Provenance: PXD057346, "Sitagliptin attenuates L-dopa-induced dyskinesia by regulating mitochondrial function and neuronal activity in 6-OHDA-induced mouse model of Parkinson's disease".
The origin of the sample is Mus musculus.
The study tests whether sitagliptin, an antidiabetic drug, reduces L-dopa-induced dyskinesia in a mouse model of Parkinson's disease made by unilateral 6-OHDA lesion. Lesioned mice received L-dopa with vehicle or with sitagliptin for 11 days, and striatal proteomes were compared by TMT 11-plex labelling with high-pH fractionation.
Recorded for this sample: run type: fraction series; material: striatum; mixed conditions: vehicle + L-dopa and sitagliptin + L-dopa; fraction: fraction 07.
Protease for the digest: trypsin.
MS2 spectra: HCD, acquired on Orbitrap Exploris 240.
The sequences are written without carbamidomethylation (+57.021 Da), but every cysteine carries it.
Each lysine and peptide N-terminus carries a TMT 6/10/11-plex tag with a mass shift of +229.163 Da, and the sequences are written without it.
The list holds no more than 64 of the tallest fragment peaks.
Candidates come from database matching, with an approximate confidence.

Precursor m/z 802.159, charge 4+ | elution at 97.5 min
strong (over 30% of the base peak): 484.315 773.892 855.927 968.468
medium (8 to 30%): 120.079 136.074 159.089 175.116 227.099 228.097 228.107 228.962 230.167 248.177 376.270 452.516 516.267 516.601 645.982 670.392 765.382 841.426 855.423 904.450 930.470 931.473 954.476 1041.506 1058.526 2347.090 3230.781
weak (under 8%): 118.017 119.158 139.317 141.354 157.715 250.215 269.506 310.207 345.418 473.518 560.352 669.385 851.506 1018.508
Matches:
  RKDNECLGDYPEVLQEMWPVLR (probable)
PTMs: only the fixed ones
Calculated mass: 3204.6466 Da
Bonds covered: 8 of 21
Assigned peaks: 136.074 -> immonium Y; 159.089 -> immonium W; 175.116 -> y(1); 227.099 -> PE internal; 230.167 -> intact tag; 310.207 -> PVL internal; 484.315 -> y(4); 516.267 -> b(9)^3; 645.982 -> b(12)^3; 670.392 -> y(5); 765.382 -> b(9)-NH3^2; 773.892 -> b(9)^2; 855.423 -> b(10)^2; 855.927 -> b(10)^2+i; 930.470 -> y(7); 931.473 -> y(7)+i; 968.468 -> b(12)^2; 1041.506 -> y(8)-NH3; 1058.526 -> y(8)